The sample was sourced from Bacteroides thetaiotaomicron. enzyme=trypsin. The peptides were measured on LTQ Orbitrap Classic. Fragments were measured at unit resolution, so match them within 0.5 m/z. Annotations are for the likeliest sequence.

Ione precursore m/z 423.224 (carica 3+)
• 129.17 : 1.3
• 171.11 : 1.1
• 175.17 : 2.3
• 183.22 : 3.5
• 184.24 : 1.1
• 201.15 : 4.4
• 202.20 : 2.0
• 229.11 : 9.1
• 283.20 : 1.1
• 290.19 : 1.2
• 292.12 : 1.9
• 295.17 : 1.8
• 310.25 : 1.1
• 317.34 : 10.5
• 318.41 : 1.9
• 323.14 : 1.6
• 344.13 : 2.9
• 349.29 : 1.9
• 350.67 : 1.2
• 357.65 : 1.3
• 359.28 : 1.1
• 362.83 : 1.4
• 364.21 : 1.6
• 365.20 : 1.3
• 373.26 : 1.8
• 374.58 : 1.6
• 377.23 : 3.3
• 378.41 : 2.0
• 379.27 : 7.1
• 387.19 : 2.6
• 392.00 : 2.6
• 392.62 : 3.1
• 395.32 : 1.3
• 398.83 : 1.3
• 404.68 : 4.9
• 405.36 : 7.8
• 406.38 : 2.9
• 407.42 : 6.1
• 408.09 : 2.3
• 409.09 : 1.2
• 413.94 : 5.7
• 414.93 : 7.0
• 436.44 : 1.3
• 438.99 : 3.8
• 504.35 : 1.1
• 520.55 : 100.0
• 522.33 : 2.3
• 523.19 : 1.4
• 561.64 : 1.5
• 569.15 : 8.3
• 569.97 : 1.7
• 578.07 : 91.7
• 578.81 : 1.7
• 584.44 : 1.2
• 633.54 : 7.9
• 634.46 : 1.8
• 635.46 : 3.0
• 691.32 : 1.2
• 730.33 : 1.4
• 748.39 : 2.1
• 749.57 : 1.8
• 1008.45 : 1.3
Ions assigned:
317.34,b(5)^2
407.42,y(3)
522.33,y(4)
633.54,b(5)
634.46,b(5)+i
635.46,y(5)
Sequence: EFEINLDFLK
Confidence: fairly confident
Modified residues: none
Neutral mass: 1266.650 Da